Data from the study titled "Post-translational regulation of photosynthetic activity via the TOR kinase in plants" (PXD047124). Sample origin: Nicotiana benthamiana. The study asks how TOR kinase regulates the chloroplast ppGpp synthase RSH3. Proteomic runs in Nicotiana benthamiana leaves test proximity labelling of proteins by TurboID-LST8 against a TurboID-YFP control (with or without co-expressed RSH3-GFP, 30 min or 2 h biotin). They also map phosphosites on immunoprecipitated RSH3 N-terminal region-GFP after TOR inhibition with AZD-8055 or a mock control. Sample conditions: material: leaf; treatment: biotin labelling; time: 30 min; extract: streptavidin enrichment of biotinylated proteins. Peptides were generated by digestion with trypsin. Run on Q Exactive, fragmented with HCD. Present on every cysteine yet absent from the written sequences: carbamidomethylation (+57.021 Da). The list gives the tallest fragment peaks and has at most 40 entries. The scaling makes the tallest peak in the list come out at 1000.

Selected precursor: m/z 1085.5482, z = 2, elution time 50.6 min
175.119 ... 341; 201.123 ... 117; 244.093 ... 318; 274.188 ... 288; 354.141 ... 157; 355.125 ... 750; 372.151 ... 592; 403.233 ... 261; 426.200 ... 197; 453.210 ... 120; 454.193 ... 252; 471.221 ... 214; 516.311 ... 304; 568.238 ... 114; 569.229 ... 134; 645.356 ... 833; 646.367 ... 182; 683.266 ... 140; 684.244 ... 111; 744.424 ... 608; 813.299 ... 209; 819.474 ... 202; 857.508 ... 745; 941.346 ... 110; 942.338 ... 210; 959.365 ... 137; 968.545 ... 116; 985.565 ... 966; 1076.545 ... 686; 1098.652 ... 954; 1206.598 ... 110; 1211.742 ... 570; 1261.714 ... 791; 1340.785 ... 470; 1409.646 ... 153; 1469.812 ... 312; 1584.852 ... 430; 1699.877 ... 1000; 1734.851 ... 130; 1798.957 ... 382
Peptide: QDQVDDEELLQLVELEVR 99%
Modified residues: none; Formula: C92H152N24O36; Theoretical neutral mass: 2169.0801 Da; Error: +0.8 ppm; Intensity explained: 88%; Cleavages seen: 16 of 17; Neutral mass: 2169.082 Da
What each peak is: y1 175.119, y2 274.188, y3 403.233, y4 516.311, y5 645.356, y6 744.424, y7 857.508, y8 985.565, y9 1098.652, y10 1211.742, y11 1340.785, y12 1469.812, y13 1584.852, y14 1699.877, y15 1798.957, b2 244.093, b3 372.151, b4 471.221, b8 959.365, y8-NH3 968.545, b3-H2O 354.141, b3-NH3 355.125, b4-H2O 453.210, b4-NH3 454.193, b5-H2O 568.238, b5-NH3 569.229, b6-H2O 683.266, b6-NH3 684.244, b7-NH3 813.299, b8-H2O 941.346, b8-NH3 942.338, b12-NH3 1409.646, parent-H2O++ 1076.545